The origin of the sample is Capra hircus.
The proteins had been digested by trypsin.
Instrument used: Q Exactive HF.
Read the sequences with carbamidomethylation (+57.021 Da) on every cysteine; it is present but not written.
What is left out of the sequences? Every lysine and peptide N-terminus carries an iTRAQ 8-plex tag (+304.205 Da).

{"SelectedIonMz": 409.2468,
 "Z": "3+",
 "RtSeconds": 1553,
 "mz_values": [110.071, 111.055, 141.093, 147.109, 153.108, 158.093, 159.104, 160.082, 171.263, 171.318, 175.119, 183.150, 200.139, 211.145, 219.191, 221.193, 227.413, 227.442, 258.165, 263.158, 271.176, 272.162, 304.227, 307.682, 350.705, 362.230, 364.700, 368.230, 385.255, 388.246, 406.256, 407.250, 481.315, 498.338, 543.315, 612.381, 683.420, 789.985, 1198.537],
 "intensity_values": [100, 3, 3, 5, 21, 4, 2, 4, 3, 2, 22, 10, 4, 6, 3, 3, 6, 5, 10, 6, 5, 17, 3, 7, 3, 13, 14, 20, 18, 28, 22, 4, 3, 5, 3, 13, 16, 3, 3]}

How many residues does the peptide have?
It has 8 residues.

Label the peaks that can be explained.
175.119	y1
385.255	y3
498.338	y4
612.381	y5
683.420	y6
406.256	b1
543.315	b2
272.162	b2(2+)
307.682	b3(2+)
364.700	b4(2+)
158.093	y1-17
271.176	y2-17
368.230	y3-17
481.315	y4-17
263.158	b2-18(2+)
183.150	int. IP-28
211.145	int. IP
110.071	H immonium

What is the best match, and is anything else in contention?
THANIPIR (confidence 0.99)